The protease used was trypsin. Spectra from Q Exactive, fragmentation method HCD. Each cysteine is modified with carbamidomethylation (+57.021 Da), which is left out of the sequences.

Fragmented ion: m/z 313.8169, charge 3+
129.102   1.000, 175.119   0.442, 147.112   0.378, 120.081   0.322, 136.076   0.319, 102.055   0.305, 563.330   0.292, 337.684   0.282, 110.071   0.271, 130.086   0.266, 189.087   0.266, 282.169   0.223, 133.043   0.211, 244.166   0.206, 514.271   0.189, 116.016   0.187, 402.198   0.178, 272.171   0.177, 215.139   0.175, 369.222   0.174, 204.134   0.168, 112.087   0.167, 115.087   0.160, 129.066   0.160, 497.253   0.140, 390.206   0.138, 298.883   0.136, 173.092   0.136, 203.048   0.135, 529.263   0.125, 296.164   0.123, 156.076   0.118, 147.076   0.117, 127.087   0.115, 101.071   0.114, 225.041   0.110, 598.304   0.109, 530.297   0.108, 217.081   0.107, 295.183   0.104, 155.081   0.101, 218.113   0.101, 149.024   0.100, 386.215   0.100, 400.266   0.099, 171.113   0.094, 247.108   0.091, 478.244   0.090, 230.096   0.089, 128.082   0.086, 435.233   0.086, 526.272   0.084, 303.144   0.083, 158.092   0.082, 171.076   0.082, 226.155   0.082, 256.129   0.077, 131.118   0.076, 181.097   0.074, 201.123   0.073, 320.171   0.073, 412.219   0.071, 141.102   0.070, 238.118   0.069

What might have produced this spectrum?
#1 CSEYRPK 0.99

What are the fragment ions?
102.055 -> immonium E, 112.087 -> immonium R-NH3, 129.102 -> y1-H2O, 130.086 -> y1-NH3, 133.043 -> a1, 136.076 -> immonium Y, 147.112 -> y1, 226.155 -> y2-H2O, 244.166 -> y2, 282.169 -> y4^2, 337.684 -> y5-H2O^2, 390.206 -> y6^2, 400.266 -> y3, 563.330 -> y4

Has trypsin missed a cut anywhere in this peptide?
None present.

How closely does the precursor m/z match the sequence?
A theoretical m/z of 313.8166 puts the error at +0.9 ppm.

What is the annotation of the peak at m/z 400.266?
m/z 400.266 = y3; the last 3 residues (RPK), charge 1+.

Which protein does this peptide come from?
High mobility group protein B1 (HMGB1, P09429), residues 106 to 112 (not unique: other genes encoding it, 1).